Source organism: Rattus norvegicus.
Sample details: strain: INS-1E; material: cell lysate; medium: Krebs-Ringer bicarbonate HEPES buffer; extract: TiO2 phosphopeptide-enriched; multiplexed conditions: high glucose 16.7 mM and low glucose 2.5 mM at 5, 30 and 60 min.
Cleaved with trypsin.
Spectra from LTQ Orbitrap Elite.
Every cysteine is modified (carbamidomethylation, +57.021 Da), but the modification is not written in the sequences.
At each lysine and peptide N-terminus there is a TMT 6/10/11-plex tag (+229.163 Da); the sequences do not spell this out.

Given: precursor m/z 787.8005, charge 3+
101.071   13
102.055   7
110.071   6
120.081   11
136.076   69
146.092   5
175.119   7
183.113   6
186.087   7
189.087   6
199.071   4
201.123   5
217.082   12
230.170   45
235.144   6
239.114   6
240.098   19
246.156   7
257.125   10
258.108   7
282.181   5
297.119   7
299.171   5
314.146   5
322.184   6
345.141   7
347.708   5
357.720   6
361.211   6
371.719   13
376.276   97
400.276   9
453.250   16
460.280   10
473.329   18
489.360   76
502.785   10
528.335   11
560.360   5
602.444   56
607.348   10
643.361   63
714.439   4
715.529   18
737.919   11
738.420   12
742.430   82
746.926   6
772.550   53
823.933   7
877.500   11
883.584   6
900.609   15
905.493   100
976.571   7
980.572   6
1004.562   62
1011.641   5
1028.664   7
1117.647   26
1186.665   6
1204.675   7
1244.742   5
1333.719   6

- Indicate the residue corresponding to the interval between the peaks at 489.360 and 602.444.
  With a residue mass of 113.084, leucine or isoleucine (L/I) matches the gap of 113.084.

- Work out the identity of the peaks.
  y1 376.28; y2 489.36; y3 602.44; y4 715.53; y5 772.55; y6 900.61; y7 1028.66; y9 1244.74; b2 400.28; b3 528.34; b4 643.36; b5 742.43; b6 905.49; b7 1004.56; b8 1117.65; b9 1204.68; b10 1333.72; y6-NH3 883.58; y7-NH3 1011.64; b9-H2O 1186.67; a5 714.44; a6 877.50; a7 976.57; internal-LS-H2O 183.11; internal-QG 186.09; internal-SE-CO 189.09; internal-SE-H2O 199.07; internal-LS 201.12; internal-SE 217.08; internal-EQ-H2O 240.10; internal-QQ 257.13; internal-EQ 258.11; internal-QGL 299.17; internal-QQG 314.15; internal-SEQ 345.14; Q immonium 101.07; E immonium 102.06; Y immonium 136.08; cleaved tag 230.17

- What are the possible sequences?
  GIQDVYVLSEQQGLLLK (secure)

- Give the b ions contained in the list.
  b2, b3, b4, b5, b6, b7, b8, b9 and b10.

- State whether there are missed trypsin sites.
  There are none.

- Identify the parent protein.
  Major vault protein (Mvp, Q62667), residues 319 to 335.